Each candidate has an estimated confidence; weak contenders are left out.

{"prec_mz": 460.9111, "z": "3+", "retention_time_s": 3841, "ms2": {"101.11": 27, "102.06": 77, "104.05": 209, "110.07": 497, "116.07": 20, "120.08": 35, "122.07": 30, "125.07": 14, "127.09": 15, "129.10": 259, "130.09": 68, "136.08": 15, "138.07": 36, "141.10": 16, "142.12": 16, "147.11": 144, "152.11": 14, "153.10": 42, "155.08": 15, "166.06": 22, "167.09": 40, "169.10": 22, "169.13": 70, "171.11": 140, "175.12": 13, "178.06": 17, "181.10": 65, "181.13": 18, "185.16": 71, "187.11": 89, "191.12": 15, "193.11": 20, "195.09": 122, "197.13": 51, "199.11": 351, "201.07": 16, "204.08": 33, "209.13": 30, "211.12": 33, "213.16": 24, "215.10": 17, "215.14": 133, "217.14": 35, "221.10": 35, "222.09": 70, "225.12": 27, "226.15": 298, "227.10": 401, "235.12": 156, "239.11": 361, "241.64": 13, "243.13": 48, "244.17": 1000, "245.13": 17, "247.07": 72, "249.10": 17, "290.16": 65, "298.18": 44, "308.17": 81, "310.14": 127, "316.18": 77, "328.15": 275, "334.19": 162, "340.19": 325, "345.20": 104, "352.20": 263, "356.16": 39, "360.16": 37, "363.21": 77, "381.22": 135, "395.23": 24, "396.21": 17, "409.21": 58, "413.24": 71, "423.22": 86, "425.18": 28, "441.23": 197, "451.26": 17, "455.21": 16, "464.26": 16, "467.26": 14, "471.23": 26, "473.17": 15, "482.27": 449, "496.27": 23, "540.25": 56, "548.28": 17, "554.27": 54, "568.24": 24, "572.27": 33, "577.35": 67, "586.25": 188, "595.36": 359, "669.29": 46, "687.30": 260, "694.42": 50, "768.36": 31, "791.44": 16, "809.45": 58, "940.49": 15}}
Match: TPELMDVLTHPK (confidence 99%)
Chemical formula: C61H101N15O19S | Calculated mass: 1379.7119 Da | Error: -0.3 ppm | Explained intensity: 85% | Bond coverage: 10 of 11 | Taxon: Priestia megaterium | Precursor neutral mass: 1379.711 Da
Matched peaks:
immonium K: 101.11
immonium E: 102.06
immonium M: 104.05
immonium H: 110.07
y1-H2O: 129.10
y1-NH3: 130.09
y1: 147.11
a2: 171.11
b2-H2O: 181.10
int(VL-CO): 185.16
int(DV-CO): 187.11
y3++: 191.12
int(LT-H2O): 197.13
b2: 199.11
int(TH-CO): 211.12
int(VL): 213.16
int(DV): 215.10
int(LT): 215.14
int(LM-CO): 217.14
int(TH-H2O): 221.10
int(EL-H2O): 225.12
y2-H2O: 226.15
int(PE): 227.10
int(HP): 235.12
int(TH): 239.11
y4++: 241.64
int(EL): 243.13
y2: 244.17
int(LM): 245.13
int(MD): 247.07
y5++: 298.18
b3-H2O: 310.14
b3: 328.15
int(LTH-H2O): 334.19
int(PEL): 340.19
int(LTH): 352.20
int(LMD): 360.16
y3-H2O: 363.21
y3: 381.22
a4: 413.24
b4-H2O: 423.22
b4: 441.23
int(VLTH): 451.26
y4-H2O: 464.26
int(PELM): 471.23
y4: 482.27
b5-H2O: 554.27
b5: 572.27
y5-H2O: 577.35
int(PELMD): 586.25
y5: 595.36
b6-H2O: 669.29
b6: 687.30
y6: 694.42
b7-H2O: 768.36
y7-H2O: 791.44
y7: 809.45
y8: 940.49

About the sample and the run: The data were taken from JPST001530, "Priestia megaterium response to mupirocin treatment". The sample under study is from Priestia megaterium NBRC 15308 = ATCC 14581. Protease: trypsin. Instrument of acquisition: Q Exactive.